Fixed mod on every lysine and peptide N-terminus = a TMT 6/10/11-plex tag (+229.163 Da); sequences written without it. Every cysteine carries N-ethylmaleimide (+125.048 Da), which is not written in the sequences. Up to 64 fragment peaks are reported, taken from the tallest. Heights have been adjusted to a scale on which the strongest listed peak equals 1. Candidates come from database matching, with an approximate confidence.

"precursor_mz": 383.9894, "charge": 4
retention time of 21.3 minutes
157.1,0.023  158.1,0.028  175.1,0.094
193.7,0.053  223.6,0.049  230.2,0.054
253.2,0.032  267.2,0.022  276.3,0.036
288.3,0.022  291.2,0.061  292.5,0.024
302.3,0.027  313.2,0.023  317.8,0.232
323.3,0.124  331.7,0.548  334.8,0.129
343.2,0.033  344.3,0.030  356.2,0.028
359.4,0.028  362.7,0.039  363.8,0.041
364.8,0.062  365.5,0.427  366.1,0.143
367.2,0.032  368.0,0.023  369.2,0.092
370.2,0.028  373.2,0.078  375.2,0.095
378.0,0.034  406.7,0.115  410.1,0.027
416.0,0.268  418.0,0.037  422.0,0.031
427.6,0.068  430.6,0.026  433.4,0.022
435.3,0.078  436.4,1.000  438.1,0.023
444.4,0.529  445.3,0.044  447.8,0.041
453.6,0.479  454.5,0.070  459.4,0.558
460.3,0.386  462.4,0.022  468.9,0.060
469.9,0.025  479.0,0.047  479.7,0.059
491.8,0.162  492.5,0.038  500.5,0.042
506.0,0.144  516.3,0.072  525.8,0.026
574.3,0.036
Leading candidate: RFEPEKLR
Conf.: 90%
Other possibilities: none
Mods: only the fixed ones
Molecular formula: C64[13C]8H119N17[15N]2O17
Species: Mus musculus
Neutral mass: 1531.928 Da
Residues the ladder does not order: R1-E3, P4-E5
Assigned peaks:
436.4,y_5^2
331.7,b_3^2
453.6,b_7^3
416.0,b_6^3
491.8,y_6-H2O^2
323.3,y_3^2
175.1,y_1

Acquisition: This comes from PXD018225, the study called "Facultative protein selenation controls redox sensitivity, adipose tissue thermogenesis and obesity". Derived from Mus musculus. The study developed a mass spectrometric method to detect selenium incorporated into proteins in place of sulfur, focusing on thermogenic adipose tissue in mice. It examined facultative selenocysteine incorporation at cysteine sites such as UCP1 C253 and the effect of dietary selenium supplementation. Digested with trypsin. Instrument: LTQ Orbitrap Velos, CID. Expect fragment mass errors of up to 0.5 m/z.